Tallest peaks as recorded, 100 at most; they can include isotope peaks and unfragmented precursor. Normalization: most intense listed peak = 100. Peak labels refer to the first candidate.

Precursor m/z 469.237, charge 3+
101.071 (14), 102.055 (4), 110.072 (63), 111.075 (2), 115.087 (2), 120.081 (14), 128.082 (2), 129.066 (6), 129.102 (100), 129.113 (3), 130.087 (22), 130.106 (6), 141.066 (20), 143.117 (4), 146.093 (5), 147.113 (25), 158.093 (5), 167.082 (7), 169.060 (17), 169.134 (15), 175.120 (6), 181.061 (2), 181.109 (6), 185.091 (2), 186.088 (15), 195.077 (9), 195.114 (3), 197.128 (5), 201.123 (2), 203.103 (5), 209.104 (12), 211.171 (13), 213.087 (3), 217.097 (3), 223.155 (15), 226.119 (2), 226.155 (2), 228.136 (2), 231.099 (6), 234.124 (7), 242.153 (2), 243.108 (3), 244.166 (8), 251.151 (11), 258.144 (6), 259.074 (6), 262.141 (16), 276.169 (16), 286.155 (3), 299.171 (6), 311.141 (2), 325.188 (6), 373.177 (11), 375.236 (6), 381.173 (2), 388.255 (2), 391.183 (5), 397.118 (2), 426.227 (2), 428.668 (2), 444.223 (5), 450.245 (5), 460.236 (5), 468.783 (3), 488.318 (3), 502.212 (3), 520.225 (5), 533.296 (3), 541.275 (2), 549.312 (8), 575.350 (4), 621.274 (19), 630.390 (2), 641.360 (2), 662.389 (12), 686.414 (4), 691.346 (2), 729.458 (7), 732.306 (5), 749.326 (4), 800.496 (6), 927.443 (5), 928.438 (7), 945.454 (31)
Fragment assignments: 101.071: Imm-Q, 102.055: Imm-E, 120.081: Imm-F, 129.102: y1-18, 130.087: y1-17, 130.106: y1-18 13C, 147.113: y1, 158.093: a2, 169.060: b2-17, 186.088: b2, 262.141: y2, 311.141: y5^2+, 325.188: internal PVQ, 373.177: y3-18, 391.183: y3, 444.223: b4-17, 502.212: y4-18, 520.225: y4, 541.275: b5-17, 621.274: y5, 732.306: y6-17, 749.326: y6, 927.443: y8-18, 928.438: y8-17, 945.454: y8
Top candidate: ANFKPVQTEEDK [99%]
Modifications: none; Elemental formula: C61H96N16O22; Theoretical neutral mass: 1404.6885 Da; Share of listed intensity explained: 48%; Species: Bacillus subtilis; Precursor neutral mass: 1404.689 Da; Order not shown by the fragments: A1-N2, F3-K4, P5-V6

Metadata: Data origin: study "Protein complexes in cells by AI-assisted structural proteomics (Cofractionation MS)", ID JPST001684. The sample was taken from Bacillus subtilis subsp. subtilis str. 168. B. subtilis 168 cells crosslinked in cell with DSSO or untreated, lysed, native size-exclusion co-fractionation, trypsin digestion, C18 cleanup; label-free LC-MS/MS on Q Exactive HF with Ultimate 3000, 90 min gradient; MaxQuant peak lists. The sample: strain: 168. The digestion used trypsin.